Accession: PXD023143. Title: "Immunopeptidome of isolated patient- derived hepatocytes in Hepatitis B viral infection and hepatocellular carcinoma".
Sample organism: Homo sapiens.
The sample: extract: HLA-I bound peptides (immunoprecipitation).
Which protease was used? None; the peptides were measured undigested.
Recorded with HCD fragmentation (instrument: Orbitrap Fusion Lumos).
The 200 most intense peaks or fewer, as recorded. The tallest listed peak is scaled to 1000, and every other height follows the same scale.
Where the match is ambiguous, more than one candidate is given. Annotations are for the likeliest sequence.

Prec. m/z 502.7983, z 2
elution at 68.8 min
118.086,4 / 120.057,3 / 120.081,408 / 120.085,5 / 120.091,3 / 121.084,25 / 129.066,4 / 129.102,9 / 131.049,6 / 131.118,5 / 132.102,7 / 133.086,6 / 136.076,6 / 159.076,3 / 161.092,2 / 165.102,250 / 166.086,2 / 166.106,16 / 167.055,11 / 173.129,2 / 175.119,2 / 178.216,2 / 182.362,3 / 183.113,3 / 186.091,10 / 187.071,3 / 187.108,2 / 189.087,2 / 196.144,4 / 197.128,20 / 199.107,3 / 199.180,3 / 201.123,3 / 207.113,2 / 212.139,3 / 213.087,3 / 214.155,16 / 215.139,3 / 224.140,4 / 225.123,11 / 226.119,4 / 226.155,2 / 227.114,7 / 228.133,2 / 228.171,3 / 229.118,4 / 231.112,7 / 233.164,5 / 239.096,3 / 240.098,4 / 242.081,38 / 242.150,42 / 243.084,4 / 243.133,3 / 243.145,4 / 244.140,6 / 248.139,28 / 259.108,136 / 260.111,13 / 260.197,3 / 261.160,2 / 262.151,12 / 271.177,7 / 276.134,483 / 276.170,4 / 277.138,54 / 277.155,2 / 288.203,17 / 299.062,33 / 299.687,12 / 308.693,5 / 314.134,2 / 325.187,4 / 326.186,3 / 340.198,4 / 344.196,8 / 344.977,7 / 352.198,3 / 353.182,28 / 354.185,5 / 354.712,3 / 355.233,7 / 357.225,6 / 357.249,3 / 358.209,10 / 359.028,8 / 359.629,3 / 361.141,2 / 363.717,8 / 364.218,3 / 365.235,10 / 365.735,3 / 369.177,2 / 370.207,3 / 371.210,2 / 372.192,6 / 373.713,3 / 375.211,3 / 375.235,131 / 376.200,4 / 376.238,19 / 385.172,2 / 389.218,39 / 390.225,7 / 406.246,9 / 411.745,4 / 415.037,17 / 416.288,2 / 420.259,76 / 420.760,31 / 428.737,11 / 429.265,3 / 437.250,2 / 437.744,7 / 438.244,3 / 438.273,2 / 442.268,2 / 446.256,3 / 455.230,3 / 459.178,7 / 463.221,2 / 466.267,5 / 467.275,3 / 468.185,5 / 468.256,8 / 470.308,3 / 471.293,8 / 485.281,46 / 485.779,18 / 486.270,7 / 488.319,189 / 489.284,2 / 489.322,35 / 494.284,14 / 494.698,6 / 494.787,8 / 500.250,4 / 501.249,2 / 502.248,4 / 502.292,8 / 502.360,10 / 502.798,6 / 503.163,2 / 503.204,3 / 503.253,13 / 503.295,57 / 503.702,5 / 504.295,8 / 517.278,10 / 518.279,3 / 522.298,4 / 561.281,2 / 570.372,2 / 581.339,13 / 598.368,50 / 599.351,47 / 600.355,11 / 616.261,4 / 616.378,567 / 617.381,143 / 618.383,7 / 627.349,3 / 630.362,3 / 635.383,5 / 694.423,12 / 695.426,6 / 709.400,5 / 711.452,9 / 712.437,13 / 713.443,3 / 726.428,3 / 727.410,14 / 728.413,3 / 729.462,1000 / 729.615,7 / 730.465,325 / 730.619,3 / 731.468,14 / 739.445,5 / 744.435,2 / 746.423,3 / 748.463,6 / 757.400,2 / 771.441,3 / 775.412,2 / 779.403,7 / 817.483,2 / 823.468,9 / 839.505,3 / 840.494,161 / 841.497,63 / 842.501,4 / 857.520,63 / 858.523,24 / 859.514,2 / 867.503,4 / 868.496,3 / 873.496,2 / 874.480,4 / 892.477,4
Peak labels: 132.10 (y1), 288.20 (y2), 375.24 (y3), 488.32 (y4), 616.38 (y5), 308.69 (y5++), 729.46 (y6), 365.24 (y6++), 857.52 (y7), 429.27 (y7++), 276.13 (b2), 389.22 (b3), 517.28 (b4), 630.36 (b5), 873.50 (b7), 437.25 (b7++), 271.18 (y2-NH3), 357.23 (y3-H2O), 358.21 (y3-NH3), 470.31 (y4-H2O), 471.29 (y4-NH3), 598.37 (y5-H2O), 599.35 (y5-NH3), 299.69 (y5-H2O++), 711.45 (y6-H2O), 712.44 (y6-NH3), 839.51 (y7-H2O), 840.49 (y7-NH3), 420.26 (y7-H2O++), 259.11 (b2-NH3), 372.19 (b3-NH3), 500.25 (b4-NH3), 428.74 (b7-NH3++), 248.14 (a2), 489.28 (a4), 494.28 (precursor-NH3++), 502.80 (precursor++), 173.13 (internal IS-CO), 183.11 (internal IS-H2O), 201.12 (internal IS), 214.16 (internal QI-CO), 242.15 (internal QI), 244.14 (internal SR), 355.23 (internal IQI), 370.21 (internal QIQ), 442.27 (internal IQIS), 485.28 (internal QISR), 120.08 (F immonium), 121.08 (F immonium 13C), 260.11 (b2-NH3 13C), 277.14 (b2 13C), 365.74 (y6++ 13C), 376.24 (y3 13C), 390.23 (b3 13C), 420.76 (y7-H2O++ 13C), 489.32 (y4 13C), 494.79 (precursor-NH3++ 13C), 501.25 (b4-NH3 13C), 518.28 (b4 13C), 600.36 (y5-NH3 13C), 617.38 (y5 13C), 618.38 (y5 13C2), 713.44 (y6-NH3 13C), 730.47 (y6 13C), 731.47 (y6 13C2), 841.50 (y7-NH3 13C), 842.50 (y7-NH3 13C2), 858.52 (y7 13C)
Top hit: FQIQISRI (0.99)
PTMs: none
Formula: C46H77N13O12
Explained intensity: 81%
Bonds covered: 7 of 7
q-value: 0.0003
From protein: Oncostatin-M-specific receptor subunit beta (OSMR, Q99650)
Protein positions: 67-74
Organism: Homo sapiens
Neutral mass: 1003.582 Da
Order taken from the database: none